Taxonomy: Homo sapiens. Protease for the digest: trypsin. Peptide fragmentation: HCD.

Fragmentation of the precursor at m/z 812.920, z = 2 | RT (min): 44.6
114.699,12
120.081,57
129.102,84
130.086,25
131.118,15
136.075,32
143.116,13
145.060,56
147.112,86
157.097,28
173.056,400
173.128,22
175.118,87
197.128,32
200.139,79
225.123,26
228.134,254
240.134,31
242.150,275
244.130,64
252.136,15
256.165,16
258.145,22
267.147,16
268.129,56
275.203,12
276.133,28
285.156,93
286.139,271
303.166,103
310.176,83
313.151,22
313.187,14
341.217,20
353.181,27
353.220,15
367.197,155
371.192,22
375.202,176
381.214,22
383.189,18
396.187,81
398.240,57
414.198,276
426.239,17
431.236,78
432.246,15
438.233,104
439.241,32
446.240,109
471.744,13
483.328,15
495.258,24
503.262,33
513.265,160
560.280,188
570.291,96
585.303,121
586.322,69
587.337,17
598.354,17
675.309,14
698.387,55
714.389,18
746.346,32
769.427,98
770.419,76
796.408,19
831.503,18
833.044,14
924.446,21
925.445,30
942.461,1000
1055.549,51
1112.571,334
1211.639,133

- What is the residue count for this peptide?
  15 residues long.

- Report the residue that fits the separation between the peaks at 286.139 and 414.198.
  Delta = 128.059; match: glutamine (Q) (residue mass 128.059).

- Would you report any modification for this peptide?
  Yes, the following: carbamylation on the N-terminus.

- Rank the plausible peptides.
  (carb)-ELQVGIPVADEAGQR (confidence 0.99)

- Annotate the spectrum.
  175.118 (y(1)) | 431.236 (y(4)) | 560.280 (y(5)) | 675.309 (y(6)) | 746.346 (y(7)) | 942.461 (y(9)) | 471.744 (y(9)++) | 1055.549 (y(10)) | 1112.571 (y(11)) | 1211.639 (y(12)) | 173.056 (b(1)) | 286.139 (b(2)) | 414.198 (b(3)) | 513.265 (b(4)) | 570.291 (b(5)) | 924.446 (y(9)-H2O) | 925.445 (y(9)-NH3) | 268.129 (b(2)-H2O) | 396.187 (b(3)-H2O) | 495.258 (b(4)-H2O) | 145.060 (a(1)) | 258.145 (a(2)) | 129.102 (internal VG-CO) | 157.097 (internal VG) | 197.128 (internal PV) | 200.139 (internal QV-CO) | 228.134 (internal QV) | 242.150 (internal LQ) | 285.156 (internal QVG) | 341.217 (internal LQV) | 398.240 (internal LQVG)

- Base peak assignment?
  m/z 942.461 is labelled y(9), which refers to the last 9 residues (PVADEAGQR), charge 1+.